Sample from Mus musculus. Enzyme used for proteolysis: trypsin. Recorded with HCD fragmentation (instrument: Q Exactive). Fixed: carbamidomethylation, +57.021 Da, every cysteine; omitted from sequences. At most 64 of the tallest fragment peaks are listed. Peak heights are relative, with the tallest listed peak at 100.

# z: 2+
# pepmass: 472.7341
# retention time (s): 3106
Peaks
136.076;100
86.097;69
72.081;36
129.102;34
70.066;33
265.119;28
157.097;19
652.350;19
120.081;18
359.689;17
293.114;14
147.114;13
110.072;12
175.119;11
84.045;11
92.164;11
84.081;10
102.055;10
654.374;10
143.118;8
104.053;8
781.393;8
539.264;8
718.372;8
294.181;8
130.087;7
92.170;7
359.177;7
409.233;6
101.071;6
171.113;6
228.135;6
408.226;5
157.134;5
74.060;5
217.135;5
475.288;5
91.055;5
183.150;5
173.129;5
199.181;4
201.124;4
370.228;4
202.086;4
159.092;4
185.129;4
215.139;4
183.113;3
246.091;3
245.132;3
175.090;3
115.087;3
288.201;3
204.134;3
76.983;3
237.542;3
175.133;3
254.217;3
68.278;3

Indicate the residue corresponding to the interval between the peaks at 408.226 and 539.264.
Between the peaks lies a gap of 131.038, matching methionine (M), for which the residue mass is 131.040.

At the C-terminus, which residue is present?
Lysine, K.

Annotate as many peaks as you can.
84.05  E-H2O immonium
84.08  K-NH3 immonium
86.10  L/I immonium
102.06  E immonium
104.05  M immonium
120.08  F immonium
129.10  y1-H2O
130.09  y1-NH3
136.08  Y immonium
147.11  y1
245.13  internal-IM
246.09  internal-MN
265.12  a2
293.11  b2
294.18  y2
359.18  internal-IMN
408.23  y3
539.26  y4
652.35  y5
781.39  y6

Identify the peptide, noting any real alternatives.
1. YEIMNFK [99%]

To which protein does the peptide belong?
Metabotropic glutamate receptor 5 (Grm5, Q3UVX5), residues 465 to 471.

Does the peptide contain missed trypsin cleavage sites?
None were missed.